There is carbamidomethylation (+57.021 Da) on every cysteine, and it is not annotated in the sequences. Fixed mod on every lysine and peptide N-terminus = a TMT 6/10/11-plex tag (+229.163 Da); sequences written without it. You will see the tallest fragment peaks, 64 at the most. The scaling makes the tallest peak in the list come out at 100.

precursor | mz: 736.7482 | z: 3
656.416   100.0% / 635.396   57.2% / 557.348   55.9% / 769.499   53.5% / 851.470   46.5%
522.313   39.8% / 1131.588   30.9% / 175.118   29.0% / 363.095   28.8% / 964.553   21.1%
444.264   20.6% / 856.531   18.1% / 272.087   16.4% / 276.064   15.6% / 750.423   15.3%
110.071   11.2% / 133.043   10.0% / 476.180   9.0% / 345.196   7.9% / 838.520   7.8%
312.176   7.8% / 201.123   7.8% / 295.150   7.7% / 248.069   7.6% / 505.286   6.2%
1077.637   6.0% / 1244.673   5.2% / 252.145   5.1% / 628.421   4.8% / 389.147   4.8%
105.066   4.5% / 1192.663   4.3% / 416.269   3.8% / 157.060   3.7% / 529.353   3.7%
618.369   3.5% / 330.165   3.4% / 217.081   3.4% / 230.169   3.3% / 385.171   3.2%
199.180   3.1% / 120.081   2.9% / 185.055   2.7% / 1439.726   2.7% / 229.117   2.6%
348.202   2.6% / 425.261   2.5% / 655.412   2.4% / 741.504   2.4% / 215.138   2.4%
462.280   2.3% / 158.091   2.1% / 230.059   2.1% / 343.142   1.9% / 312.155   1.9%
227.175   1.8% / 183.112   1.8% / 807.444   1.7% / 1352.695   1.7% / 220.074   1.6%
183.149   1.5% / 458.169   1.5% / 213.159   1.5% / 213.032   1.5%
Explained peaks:
| m/z | ion |
|---|---|
| 110.071 | imm H |
| 133.043 | imm C(cam) |
| 158.091 | y_1-NH3 |
| 175.118 | y_1 |
| 183.112 | int. IS-H2O |
| 199.180 | int. LI-CO |
| 201.123 | int. IS |
| 213.159 | int. VI |
| 215.138 | int. IT |
| 217.081 | int. TD |
| 220.074 | int. SC-CO |
| 227.175 | int. LI |
| 229.117 | int. DL |
| 230.059 | int. SC-H2O |
| 230.169 | tag ion |
| 248.069 | int. SC |
| 276.064 | int. CD |
| 295.150 | y_2-NH3 |
| 312.155 | int. ITD-H2O |
| 312.176 | y_2 |
| 330.165 | int. ITD |
| 345.196 | b_1 |
| 348.202 | int. PLH |
| 363.095 | int. SCD |
| 389.147 | int. CDL |
| 416.269 | a_2 |
| 425.261 | y_3 |
| 444.264 | b_2 |
| 476.180 | int. ISCD |
| 505.286 | y_4-NH3 |
| 522.313 | y_4 |
| 529.353 | a_3 |
| 557.348 | b_3 |
| 618.369 | y_5-NH3 |
| 628.421 | a_4 |
| 635.396 | y_5 |
| 656.416 | b_4 |
| 741.504 | a_5 |
| 750.423 | y_6 |
| 769.499 | b_5 |
| 838.520 | b_6-H2O |
| 851.470 | y_7 |
| 856.531 | b_6 |
| 964.553 | y_8 |
| 1077.637 | y_9 |
| 1131.588 | b_8 |
| 1192.663 | y_10 |
| 1244.673 | b_9 |
| 1352.695 | y_11 |
| 1439.726 | y_12 |
Proposed sequence: DVIVISCDLITDLPLHR
Certainty: secure
Modified residues: only the fixed ones
Molecular formula: C95[13C]4H167N24[15N]O29S
Precursor mass error: +1.9 ppm
Share of listed intensity explained: 93%
Bond coverage: 16 of 16
Species: Nematostella vectensis
Observed mass: 2207.223 Da
Order not shown by the fragments: none

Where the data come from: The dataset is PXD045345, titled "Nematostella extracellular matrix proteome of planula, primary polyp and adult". The sample material stems from Nematostella vectensis. Recorded for this sample: material: decellularized mesoglea (extracellular matrix). Protein digestion was performed with trypsin. MS instrument: Q Exactive.